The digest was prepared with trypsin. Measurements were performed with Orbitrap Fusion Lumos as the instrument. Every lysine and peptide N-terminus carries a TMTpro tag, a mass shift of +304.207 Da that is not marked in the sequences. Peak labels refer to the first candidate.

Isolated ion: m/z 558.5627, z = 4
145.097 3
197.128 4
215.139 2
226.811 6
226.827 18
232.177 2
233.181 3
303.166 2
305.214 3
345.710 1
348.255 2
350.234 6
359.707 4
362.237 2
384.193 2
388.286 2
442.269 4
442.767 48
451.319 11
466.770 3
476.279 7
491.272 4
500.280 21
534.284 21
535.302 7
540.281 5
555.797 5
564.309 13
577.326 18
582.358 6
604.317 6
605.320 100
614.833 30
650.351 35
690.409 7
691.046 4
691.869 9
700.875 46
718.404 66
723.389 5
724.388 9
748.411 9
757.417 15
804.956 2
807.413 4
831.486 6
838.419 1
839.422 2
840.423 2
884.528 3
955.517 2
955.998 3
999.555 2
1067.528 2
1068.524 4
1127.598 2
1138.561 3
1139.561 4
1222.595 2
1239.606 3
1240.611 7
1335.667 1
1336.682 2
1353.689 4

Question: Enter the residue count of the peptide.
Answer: Residue count: 16.

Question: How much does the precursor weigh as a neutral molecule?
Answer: 2230.222 Da = 4 × (m/z − 1.00728).

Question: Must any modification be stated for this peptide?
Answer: Yes, it bears deamidation on N11.

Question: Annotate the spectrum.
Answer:
884.528 y5+
442.767 y5++
999.555 y6+ +N[+0.9840]
500.280 y6++
564.309 y7++ +Q
614.833 y8++ +T
650.351 y9++ +A
700.875 y10++ +T
757.417 y11++ +L
362.237 b1+ +G
534.284 b3+ +DG
605.320 b4+ +A
718.404 b5+ +I
831.486 b6+ +L
555.797 y7-NH3++
691.869 y10-H2O++
748.411 y11-H2O++
804.956 y12-H2O++
577.326 a4+
690.409 a5+
197.128 int. LT-H2O
215.139 int. LT
305.214 tag ion

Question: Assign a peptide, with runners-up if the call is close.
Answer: GDGAILTATQN[+0.9840]GYGKR
Assignment confidence: 99%

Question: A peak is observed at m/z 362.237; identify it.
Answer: At m/z 362.237 the ion is b1+, which denotes the first residue (G), charge 1+.

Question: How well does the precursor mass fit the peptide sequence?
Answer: Using the theoretical m/z of 558.5623, one obtains an error of +0.6 ppm.

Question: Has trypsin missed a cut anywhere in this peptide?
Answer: Yes, 1; the enzyme did not cut after K15.